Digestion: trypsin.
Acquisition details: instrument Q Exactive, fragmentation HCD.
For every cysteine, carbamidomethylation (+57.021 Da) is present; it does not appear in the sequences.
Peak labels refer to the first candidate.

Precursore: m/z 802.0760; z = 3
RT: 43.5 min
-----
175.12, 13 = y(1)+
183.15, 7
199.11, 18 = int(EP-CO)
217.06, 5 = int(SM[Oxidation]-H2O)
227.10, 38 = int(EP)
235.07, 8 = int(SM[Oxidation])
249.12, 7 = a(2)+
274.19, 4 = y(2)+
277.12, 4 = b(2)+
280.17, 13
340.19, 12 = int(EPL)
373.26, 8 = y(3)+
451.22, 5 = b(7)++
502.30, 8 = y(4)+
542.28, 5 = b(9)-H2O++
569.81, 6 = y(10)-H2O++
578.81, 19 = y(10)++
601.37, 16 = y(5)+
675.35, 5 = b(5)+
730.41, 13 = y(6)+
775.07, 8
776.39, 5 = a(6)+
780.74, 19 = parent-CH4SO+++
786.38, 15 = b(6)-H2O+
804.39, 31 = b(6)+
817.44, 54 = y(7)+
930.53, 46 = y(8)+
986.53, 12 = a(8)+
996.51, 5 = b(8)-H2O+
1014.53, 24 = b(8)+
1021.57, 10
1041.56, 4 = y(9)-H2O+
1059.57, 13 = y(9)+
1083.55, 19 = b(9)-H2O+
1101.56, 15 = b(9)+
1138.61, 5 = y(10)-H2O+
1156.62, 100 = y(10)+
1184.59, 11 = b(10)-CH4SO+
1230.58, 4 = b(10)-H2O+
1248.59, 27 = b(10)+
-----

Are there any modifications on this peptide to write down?
Yes. Mods: oxidation on M10.

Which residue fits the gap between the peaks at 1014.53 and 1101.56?
The spacing of 87.03 matches serine (S), whose residue mass is 87.03.

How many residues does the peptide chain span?
A total of 20 residues.

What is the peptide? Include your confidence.
EFLREEPLSM[Oxidation]PELSEVEVVR
Reliability: very strong, 99%

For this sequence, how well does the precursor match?
Expected m/z 802.0737; deviation +2.9 ppm.

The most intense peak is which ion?
At m/z 1156.62: y(10)+, corresponding to the last 10 residues (PELSEVEVVR), charge 1+.

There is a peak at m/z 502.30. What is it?
That's y(4)+ at m/z 502.30, in other words the last 4 residues (EVVR), charge 1+.

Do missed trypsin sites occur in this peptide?
1; cleavage was missed after R4.